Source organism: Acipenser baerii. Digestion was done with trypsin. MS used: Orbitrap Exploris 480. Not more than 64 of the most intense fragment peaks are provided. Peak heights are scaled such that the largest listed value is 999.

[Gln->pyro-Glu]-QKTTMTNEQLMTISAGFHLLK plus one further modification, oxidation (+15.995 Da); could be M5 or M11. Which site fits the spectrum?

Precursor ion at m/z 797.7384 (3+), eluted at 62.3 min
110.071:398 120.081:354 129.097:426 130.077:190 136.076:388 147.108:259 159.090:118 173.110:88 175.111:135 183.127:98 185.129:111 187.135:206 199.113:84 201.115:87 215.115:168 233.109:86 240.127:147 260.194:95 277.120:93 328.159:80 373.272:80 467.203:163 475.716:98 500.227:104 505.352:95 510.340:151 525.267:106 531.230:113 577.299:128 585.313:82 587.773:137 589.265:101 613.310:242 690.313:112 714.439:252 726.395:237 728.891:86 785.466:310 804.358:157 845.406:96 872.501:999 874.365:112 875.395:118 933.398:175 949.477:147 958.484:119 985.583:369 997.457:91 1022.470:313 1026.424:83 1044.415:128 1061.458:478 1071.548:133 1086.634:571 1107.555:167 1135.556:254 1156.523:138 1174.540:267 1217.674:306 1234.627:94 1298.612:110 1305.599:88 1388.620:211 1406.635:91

The evidence from b9 at 1061.458, b10 at 1174.540 and y11 at 1217.674 fits M5 and not M11. Answer: M5 ([Gln->pyro-Glu]-QKTTM[Oxidation]TNEQLMTISAGFHLLK).

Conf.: 0.99
Ion assignments:
- 260.19: y2
- 510.34: y4
- 714.44: y6
- 785.47: y7
- 872.50: y8
- 985.58: y9
- 1086.63: y10
- 1217.67: y11
- 589.27: b5
- 690.31: b6
- 804.36: b7
- 933.40: b8
- 467.20: b8^2
- 1061.46: b9
- 531.23: b9^2
- 1174.54: b10
- 587.77: b10^2
- 1305.60: b11
- 1406.64: b12
- 525.27: b5-CH4SO
- 997.46: b9-CH4SO
- 1156.52: b10-H2O
- 1388.62: b12-H2O
- 110.07: immonium H
- 120.08: immonium F